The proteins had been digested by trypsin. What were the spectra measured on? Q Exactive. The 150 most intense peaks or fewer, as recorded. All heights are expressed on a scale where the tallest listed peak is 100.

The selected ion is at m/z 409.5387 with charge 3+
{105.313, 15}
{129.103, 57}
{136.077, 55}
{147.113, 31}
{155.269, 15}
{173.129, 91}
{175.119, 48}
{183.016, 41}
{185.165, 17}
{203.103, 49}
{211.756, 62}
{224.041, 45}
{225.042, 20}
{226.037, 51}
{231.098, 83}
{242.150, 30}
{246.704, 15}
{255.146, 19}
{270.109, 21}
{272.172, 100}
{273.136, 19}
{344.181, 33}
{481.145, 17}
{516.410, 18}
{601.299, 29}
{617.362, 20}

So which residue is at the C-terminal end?
The residue is arginine (R).

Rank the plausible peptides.
TEIQPGDDVPR, 0.99

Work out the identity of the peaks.
175.119 -> y(1), 203.103 -> a(2), 231.098 -> b(2), 255.146 -> y(2)-NH3, 270.109 -> int. PGD, 272.172 -> y(2), 344.181 -> b(3), 601.299 -> y(5)

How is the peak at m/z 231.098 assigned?
Ion: b(2). m/z: 231.098. Corresponds to the first 2 residues (TE), charge 1+.